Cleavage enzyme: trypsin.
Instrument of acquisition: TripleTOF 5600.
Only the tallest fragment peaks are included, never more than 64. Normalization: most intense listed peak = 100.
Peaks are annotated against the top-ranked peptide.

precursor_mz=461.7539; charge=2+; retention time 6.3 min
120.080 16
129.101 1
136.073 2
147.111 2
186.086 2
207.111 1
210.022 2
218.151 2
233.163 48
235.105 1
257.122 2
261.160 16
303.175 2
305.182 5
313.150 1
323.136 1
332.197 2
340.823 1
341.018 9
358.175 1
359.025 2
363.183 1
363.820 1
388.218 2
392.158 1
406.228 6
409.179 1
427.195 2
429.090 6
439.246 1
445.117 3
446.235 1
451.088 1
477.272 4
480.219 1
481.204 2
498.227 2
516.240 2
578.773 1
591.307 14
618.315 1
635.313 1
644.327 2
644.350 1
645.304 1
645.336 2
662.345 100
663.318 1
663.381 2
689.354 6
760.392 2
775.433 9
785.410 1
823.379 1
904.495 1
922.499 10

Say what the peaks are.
[(120.080, "imm(F)"), (129.101, "y1-H2O"), (147.111, "y1"), (186.086, "int AN"), (218.151, "y2"), (233.163, "a2"), (257.122, "int ANA"), (261.160, "b2"), (305.182, "y3"), (332.197, "b3"), (388.218, "y8++"), (406.228, "y4"), (446.235, "b4"), (477.272, "y5"), (591.307, "y6"), (618.315, "b6"), (644.327, "y7-H2O"), (662.345, "y7"), (775.433, "y8"), (922.499, "p")]

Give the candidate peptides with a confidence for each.
FIANATSAK (99%)

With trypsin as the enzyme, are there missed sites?
No site was missed.

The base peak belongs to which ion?
m/z 662.345 is assigned as y7, that is, the last 7 residues (ANATSAK), charge 1+.

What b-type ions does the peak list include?
b2, b3, b4 and b6.